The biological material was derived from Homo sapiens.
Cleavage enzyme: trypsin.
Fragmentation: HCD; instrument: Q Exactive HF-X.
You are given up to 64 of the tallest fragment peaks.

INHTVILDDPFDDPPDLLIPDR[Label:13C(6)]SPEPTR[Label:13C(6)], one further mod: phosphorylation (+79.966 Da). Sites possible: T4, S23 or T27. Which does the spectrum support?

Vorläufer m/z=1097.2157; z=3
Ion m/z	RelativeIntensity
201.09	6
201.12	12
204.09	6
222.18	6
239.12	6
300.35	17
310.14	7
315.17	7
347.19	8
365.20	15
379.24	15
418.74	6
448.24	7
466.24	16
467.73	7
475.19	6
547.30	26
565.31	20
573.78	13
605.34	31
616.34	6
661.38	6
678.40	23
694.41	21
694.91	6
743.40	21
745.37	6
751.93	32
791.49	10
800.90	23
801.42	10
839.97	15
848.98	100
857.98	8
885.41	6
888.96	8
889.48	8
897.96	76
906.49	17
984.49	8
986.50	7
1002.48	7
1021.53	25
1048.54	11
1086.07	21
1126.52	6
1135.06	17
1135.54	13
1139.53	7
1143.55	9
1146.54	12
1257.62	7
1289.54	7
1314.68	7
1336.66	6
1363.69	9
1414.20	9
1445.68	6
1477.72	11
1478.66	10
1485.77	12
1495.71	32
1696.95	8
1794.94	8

The observation of y3 at 379.24 and y5 at 605.34 is consistent with S23 and inconsistent with T27. b6 at 678.40, y15^2 at 897.96 and b9 at 1021.53: consistent with S23, not with T4. So it is S23: INHTVILDDPFDDPPDLLIPDR[Label:13C(6)]S[Phospho]PEPTR[Label:13C(6)].

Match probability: 99%
Fragment matches:
* 201.12 = internal-TV
* 239.12 = internal-HT
* 310.14 = internal-DPP
* 347.19 = b3-18
* 365.20 = b3
* 379.24 = y3
* 418.74 = y7-98^2
* 448.24 = b4-18
* 466.24 = b4
* 467.73 = y7^2
* 475.19 = internal-DDPF
* 547.30 = b5-18
* 565.31 = b5
* 573.78 = y9^2
* 605.34 = y5
* 678.40 = b6
* 694.41 = y12-98^2
* 743.40 = y12^2
* 751.93 = y13-98^2
* 791.49 = b7
* 800.90 = y13^2
* 848.98 = y15-98^2
* 888.96 = y15-18^2
* 889.48 = b8-17
* 897.96 = y15^2
* 906.49 = b8
* 1021.53 = b9
* 1048.54 = y9-98
* 1086.07 = y19-98^2
* 1126.52 = y19-17^2
* 1135.06 = y19^2
* 1143.55 = y20-98^2
* 1146.54 = y9
* 1257.62 = y22-98^2
* 1363.69 = y24-98^2
* 1414.20 = y25-98^2
* 1477.72 = b13-18
* 1478.66 = b13-17
* 1485.77 = y12
* 1495.71 = b13
* 1696.95 = y15-98
* 1794.94 = y15